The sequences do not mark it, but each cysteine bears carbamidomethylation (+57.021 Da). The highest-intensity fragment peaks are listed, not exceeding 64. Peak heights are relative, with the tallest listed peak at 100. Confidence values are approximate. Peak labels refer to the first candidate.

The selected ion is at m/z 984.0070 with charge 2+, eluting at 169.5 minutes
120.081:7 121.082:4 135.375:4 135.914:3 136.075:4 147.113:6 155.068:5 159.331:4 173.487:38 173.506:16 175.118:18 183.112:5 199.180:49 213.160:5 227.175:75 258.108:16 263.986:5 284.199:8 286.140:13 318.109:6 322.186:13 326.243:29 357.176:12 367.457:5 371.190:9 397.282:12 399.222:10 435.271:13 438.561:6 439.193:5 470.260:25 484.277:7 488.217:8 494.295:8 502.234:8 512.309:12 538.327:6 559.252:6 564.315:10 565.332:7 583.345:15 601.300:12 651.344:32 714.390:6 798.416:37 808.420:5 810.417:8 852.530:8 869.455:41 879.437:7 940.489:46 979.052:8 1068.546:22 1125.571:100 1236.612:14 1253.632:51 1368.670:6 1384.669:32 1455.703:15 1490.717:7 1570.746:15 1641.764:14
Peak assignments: 175.118 y1 +R | 322.186 y2 +F | 435.271 y3 +L | 564.315 y4 +E | 651.344 y5 +S | 798.416 y6 +F | 869.455 y7 +A | 940.489 y8 +A | 1068.546 y9 +Q | 1125.571 y10 +G | 1253.632 y11 +Q | 1384.669 y12 +M | 1455.703 y13 +A | 1570.746 y14 +D | 1641.764 y15 +A | 227.175 b2 +II | 326.243 b3 +V | 397.282 b4 +A | 512.309 b5 +D | 583.345 b6 +A | 714.390 b7 +M | 1236.612 y11-NH3 | 494.295 b5-H2O | 565.332 b6-H2O | 199.180 a2 | 213.160 int(IV) | 258.108 int(ADA) | 284.199 int(IVA) | 286.140 int(VAD) | 318.109 int(DAM) | 357.176 int(VADA) | 399.222 int(IVAD) | 120.081 immonium F
Best candidate: IIVADAMQGQAAFSELFR
How sure: very strong
PTMs: none
Molecular formula: C88H139N23O26S
Calculated mass: 1965.9982 Da
Intensity explained: 76%
Bond coverage: 16 of 17
From protein: E3 ubiquitin-protein ligase RNF213 (Rnf213, E9Q555)
Position in protein: 2741-2758
Measured neutral mass: 1965.999 Da
Residues whose order the peaks leave open: none

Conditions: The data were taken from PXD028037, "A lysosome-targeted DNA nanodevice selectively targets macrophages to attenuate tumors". The sample derives from Mus musculus. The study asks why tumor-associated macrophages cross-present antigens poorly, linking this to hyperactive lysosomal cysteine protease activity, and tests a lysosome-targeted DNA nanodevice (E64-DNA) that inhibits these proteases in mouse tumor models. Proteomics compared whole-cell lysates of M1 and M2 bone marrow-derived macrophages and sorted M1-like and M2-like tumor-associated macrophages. The proteins had been digested by trypsin. Acquisition: HCD on Orbitrap Fusion Lumos.